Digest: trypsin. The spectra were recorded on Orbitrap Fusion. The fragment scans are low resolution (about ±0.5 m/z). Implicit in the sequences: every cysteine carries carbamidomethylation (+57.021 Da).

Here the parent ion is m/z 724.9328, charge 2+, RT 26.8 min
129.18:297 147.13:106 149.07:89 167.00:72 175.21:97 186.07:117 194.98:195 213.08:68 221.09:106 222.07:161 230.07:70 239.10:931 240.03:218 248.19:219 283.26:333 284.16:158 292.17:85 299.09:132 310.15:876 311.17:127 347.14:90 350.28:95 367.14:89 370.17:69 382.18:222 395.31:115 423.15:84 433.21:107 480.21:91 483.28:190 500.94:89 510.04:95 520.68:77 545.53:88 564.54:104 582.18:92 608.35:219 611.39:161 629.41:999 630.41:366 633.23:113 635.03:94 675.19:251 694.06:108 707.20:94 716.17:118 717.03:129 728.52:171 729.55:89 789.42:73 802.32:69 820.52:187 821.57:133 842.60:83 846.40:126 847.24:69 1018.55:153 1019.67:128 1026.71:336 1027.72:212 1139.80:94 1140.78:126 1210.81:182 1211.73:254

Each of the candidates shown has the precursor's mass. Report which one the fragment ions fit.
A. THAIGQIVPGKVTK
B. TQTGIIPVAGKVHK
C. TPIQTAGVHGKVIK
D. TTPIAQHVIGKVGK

A, i.e. THAIGQIVPGKVTK.

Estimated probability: 99%
Peak labels: y_6 (629.41), b_2 (239.10), b_3 (310.15), y_6 isotope (630.41), y_10 (1026.71), y_1-H2O (129.18), y_2 (248.19), b_6 (608.35), y_10 isotope (1027.72), b_8 (820.52), y_12 (1210.81), y_7 (728.52), y_6-H2O (611.39), parent-H2O++ (716.17), a_4 (395.31), y_1 (147.13), b_2-H2O (221.09), y_11 (1139.80), b_5 (480.21), y_3 (347.14), y_7 isotope (729.55), b_3-H2O (292.17), b_4 (423.15), y_2-H2O (230.07)